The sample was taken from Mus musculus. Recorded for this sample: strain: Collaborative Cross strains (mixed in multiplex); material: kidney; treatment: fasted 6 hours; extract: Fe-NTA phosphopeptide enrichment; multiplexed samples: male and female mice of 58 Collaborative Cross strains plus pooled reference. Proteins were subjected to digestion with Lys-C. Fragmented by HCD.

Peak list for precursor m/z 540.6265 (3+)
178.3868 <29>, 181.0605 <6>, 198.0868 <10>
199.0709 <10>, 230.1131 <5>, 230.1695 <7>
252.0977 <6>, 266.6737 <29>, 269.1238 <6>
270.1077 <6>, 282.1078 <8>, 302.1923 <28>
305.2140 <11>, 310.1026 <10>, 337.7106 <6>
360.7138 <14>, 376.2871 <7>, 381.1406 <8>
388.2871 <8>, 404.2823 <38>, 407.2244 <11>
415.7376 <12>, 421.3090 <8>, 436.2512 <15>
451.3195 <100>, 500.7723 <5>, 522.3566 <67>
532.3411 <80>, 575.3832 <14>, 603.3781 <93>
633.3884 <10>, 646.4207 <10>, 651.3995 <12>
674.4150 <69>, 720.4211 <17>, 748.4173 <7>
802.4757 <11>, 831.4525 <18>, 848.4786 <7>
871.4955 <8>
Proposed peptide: [TMTpro]-VQAAQS[Phospho]EAK[TMTpro]
Reliability: 0.99
PTMs: a TMTpro tag on the N-terminus, phosphorylation on S6 and a TMTpro tag on K9
Formula: C54[13C]14H117N14[15N]4O24P
Mass error: -0.0 ppm
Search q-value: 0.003
Observed mass: 1618.858 Da
Fragment annotation:
305.21,tag ion
360.71,y4-H3PO4^2
376.29,a1
404.28,b1
451.32,y1
522.36,y2
532.34,b2
575.38,a3
603.38,b3
633.39,y3-H2O
646.42,a4
651.40,y3
674.42,b4
720.42,y4-H3PO4
802.48,b5
848.48,y5-H3PO4
871.50,b6-H3PO4